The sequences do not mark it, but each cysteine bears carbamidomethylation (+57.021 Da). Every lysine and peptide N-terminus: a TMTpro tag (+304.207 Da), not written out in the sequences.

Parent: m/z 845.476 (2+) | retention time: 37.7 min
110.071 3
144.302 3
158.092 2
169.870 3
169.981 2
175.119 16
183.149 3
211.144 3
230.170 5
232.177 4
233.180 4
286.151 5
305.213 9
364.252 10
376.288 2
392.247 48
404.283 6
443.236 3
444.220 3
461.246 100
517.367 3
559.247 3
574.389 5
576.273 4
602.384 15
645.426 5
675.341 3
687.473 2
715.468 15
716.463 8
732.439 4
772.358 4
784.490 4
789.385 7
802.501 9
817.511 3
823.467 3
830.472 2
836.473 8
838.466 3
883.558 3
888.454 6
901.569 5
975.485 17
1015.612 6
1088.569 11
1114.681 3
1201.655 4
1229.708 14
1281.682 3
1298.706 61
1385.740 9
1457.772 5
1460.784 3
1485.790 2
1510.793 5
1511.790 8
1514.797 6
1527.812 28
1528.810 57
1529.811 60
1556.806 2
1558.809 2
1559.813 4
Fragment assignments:
  158.092 y1-17
  175.119 y1
  183.149 PL-28 internal
  211.144 PL internal
  286.151 y2-17
  305.213 whole tag
  364.252 a1
  392.247 b1
  443.236 y4-18
  444.220 y4-17
  461.246 y4
  559.247 y5-17
  574.389 a3
  576.273 y5
  602.384 b3
  675.341 y6
  687.473 a4
  715.468 b4
  772.358 y7-17
  784.490 b5-18
  789.385 y7
  802.501 b5
  836.473 precursor-18^2
  883.558 b6-18
  888.454 y8
  901.569 b6
  975.485 y9
  1015.612 b7
  1088.569 y10
  1114.681 b8
  1201.655 y11
  1229.708 b9
  1281.682 y12-17
  1298.706 y12
Possible peptides:
1. SPLLSVNVDGTQR	very high
Modified residues: only the fixed ones
Elemental formula: C66[13C]7H125N19[15N]2O24
Theoretical neutral mass: 1688.9382 Da
Explained intensity: 62%
Organism: Mus musculus
Cleavage: one end was not made by the enzyme

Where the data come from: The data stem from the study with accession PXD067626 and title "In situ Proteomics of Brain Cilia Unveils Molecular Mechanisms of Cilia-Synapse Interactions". The sample material stems from Mus musculus. Sample details: extract: streptavidin-enriched biotinylated proteins; fraction: fraction 6. The digesting enzyme was trypsin. Ion dissociation was performed by HCD.